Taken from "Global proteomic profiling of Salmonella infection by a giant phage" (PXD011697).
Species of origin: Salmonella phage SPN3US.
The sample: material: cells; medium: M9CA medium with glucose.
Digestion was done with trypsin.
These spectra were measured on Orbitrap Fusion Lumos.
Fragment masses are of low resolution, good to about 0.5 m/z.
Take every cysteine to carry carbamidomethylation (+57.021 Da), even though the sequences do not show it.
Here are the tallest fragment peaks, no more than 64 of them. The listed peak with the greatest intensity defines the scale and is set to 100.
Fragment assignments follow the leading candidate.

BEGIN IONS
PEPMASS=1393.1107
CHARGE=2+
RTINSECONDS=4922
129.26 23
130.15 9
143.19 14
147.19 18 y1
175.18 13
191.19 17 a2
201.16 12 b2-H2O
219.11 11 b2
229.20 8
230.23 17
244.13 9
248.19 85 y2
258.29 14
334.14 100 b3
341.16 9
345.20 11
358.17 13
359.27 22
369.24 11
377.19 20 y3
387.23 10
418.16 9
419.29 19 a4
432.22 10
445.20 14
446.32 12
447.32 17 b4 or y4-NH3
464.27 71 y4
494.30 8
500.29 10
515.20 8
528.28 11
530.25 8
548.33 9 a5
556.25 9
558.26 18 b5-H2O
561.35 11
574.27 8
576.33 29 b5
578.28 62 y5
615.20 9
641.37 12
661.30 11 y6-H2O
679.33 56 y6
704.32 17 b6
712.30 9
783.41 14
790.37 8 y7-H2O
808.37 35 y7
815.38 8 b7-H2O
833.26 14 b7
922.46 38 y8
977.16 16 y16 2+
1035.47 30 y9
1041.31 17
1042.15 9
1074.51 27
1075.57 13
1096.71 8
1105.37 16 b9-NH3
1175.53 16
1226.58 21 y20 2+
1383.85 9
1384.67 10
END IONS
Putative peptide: SMDLEQECETLREELNETNSETK
Match probability: 99%
Mods: only the fixed ones
Theoretical neutral mass: 2784.2066 Da
Matched intensity: 62%
Cleavages seen: 14 of 22
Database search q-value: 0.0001
Observed mass: 2784.207 Da
Stretches of unproven order: S1-M2, L4-E5, C8-E14